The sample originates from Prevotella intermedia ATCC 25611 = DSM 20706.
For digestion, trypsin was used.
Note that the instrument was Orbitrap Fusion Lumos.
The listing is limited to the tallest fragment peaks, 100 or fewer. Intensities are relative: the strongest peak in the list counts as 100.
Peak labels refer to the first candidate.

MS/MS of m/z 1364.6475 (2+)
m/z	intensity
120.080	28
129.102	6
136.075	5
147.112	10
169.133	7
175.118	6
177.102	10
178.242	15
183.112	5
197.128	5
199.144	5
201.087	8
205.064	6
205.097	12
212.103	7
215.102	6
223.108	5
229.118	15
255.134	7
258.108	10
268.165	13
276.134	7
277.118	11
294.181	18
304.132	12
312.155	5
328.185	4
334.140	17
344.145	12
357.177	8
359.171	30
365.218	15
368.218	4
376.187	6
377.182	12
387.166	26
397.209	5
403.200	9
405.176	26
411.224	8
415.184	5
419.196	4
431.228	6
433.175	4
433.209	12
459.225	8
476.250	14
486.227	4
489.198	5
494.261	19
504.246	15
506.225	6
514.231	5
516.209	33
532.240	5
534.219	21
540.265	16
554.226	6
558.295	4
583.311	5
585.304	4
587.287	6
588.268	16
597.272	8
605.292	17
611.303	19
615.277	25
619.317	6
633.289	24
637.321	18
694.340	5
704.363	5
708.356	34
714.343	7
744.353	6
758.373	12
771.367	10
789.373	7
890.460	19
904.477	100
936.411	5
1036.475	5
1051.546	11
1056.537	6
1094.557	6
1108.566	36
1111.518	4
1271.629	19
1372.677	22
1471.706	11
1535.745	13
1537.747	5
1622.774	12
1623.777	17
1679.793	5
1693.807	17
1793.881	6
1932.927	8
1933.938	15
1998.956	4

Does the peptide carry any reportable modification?
Yes, it has oxidation on M9 and methylation on E21.

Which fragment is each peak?
immonium F = 120.08, y1-H2O = 129.10, immonium Y = 136.08, y1 = 147.11, internal PV-CO = 169.13, internal GF-CO = 177.10, internal PV = 197.13, internal VV = 199.14, b2 = 201.09, internal GM[Oxidation] = 205.06, internal GF = 205.10, internal AE[Methyl] = 215.10, internal EV = 229.12, b3 = 258.11, internal PVA = 268.17, internal AGF = 276.13, internal FE = 277.12, y2 = 294.18, internal VGM[Oxidation] = 304.13, internal EVV = 328.19, internal GFE = 334.14, internal AE[Methyl]E = 344.15, y3 = 365.22, internal FEV = 376.19, a4 = 377.18, b4-H2O = 387.17, internal VVGM[Oxidation] = 403.20, b4 = 405.18, internal PVAE[Methyl] = 411.22, internal AE[Methyl]EA = 415.18, internal GFEV = 433.21, y4-H2O = 476.25, y4 = 494.26, a5 = 506.23, b5-H2O = 516.21, b5 = 534.22, internal PVAE[Methyl]E = 540.27, a6 = 605.29, internal PVAE[Methyl]EA = 611.30, b6-H2O = 615.28, b6 = 633.29, y5 = 637.32, y6 = 708.36, b7-H2O = 714.34, b8-H2O = 771.37, b8 = 789.37, y8 = 904.48, b9 = 936.41, y9 = 1051.55, y10 = 1108.57, y11 = 1271.63, y12 = 1372.68, y13 = 1535.75, y14 = 1622.77, y14 13C = 1623.78, y15 = 1693.81, y18-CH4SO = 1932.93, y18-CH4SO 13C = 1933.94

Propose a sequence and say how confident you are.
1. EAGFEVVGM[Oxidation]VASYTYGFPVAE[Methyl]EAFK (probable, 90%)